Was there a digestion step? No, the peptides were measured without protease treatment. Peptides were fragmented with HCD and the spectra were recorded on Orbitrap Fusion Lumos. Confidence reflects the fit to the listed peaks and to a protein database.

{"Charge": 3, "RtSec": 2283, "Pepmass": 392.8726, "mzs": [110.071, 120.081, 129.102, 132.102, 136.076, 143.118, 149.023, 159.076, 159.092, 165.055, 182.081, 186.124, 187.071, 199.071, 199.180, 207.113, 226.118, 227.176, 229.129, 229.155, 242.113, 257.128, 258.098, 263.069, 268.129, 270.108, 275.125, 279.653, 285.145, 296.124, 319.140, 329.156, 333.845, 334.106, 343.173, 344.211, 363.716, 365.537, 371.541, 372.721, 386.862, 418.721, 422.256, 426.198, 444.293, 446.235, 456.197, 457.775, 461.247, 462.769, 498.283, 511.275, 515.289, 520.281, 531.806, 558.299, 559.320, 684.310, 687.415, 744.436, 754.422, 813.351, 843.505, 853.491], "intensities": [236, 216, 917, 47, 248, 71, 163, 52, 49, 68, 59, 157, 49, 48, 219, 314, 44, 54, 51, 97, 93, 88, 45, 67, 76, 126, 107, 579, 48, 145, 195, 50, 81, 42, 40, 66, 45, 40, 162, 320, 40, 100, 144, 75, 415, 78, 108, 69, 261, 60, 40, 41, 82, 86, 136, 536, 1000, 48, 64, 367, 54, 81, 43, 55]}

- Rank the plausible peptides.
  M(ox)DAVGKDGRVI
Conf.: high, 99%

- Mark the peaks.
  559.32 y5 | 444.29 y4 | 744.44 y7 | 372.72 y7^2 | 371.54 precursor-CH4SO^3 | 422.26 y8^2 | 270.11 b3-CH4SO | 515.29 y10^2 | 426.20 b5-CH4SO | 457.78 y9^2 | 263.07 b2 | 344.21 y6^2 | 687.42 y6 | 329.16 internal DGR | 199.07 b2-CH4SO | 132.10 y1 | 363.72 y7-H2O^2 | 843.51 y8 | 334.11 b3

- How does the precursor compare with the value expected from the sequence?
  Referenced to the computed m/z of 392.8729, the error is -0.8 ppm.

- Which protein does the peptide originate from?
  Carbamoyl-phosphate synthase [ammonia], mitochondrial (CPS1, P31327), residues 1178 to 1188.